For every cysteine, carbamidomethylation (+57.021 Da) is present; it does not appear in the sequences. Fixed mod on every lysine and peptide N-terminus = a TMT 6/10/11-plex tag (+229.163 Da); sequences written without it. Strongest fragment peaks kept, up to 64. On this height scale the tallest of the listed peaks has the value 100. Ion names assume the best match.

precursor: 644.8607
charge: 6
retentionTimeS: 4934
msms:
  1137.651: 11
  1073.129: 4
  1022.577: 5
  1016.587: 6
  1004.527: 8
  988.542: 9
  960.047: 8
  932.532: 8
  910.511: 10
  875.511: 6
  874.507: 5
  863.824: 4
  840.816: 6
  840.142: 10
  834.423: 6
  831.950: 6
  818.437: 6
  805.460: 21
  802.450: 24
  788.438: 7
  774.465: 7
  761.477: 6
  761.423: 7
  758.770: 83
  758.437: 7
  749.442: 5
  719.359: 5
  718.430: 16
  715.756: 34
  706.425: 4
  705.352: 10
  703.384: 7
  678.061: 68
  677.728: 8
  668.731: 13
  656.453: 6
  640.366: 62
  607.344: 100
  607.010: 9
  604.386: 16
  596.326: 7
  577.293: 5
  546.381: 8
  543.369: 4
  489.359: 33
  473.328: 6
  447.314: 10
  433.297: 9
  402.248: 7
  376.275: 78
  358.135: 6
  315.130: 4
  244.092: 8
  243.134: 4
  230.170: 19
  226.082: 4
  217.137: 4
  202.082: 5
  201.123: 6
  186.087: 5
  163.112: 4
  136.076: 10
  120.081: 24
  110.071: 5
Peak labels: 376.28 is y1+ +K | 489.36 is y2+ +L | 604.39 is y3+ +D | 718.43 is y4+ +N | 805.46 is y5+ +S | 719.36 is b5+ | 596.33 is b7++ +KD | 910.51 is b11++ | 607.34 is b11+++ | 960.05 is b12++ +V | 640.37 is b12+++ | 1016.59 is b13++ +I | 678.06 is b13+++ | 1073.13 is b14++ +I | 715.76 is b14+++ | 1137.65 is b15++ +E | 758.77 is b15+++ | 802.45 is b16+++ +M | 840.14 is b17+++ +L | 863.82 is b18+++ +A | 788.44 is y5-NH3+ | 186.09 is int AN | 201.12 is int LS | 202.08 is int SN | 226.08 is int NE-H2O | 243.13 is int IE | 244.09 is int NE | 315.13 is int ANE | 358.14 is int NEN | 230.17 is whole tag
Suggested sequence: MSVGDKDKGVDVIIEMLANENLSNDLK 99%
Formula: C156[13C]16H291N37[15N]4O53S2
Calculated monoisotopic mass: 3863.1196 Da
Intensity explained: 73%
Bond coverage: 15 of 26
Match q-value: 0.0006
Protein: Quinone oxidoreductase (Cryz, P47199)
Residues: 211-237

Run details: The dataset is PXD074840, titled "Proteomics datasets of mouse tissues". organism=Mus musculus. The peptides result from digestion with trypsin. Instrument: Orbitrap Exploris 240; fragmentation: HCD.